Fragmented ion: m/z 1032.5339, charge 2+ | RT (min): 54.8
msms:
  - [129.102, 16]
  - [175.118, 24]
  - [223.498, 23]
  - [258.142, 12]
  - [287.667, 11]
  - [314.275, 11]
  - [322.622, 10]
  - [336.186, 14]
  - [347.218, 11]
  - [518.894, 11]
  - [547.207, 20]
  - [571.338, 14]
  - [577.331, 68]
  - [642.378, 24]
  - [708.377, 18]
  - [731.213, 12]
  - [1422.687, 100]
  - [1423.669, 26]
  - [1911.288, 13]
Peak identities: y5 577.331; y6 708.377; y14 1422.687; b2 258.142; b5 571.338; b6 642.378; y1-H2O 129.102
Leading candidate: KEVTLAPGASDSVTMPVAYK
Probability correct: 0.90
Precursor mass error: -3.7 ppm; Matched intensity: 57%; Bonds covered: 5 of 19; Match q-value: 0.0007; Taxon: Mus musculus

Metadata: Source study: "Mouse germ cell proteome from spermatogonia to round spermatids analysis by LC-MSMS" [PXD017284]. Sample source (organism): Mus musculus. Recorded for this sample: material: male germ cells; fraction: fraction 3. The peptides result from digestion with trypsin. Mass spectrometer: Q Exactive HF. Fragmentation method: HCD.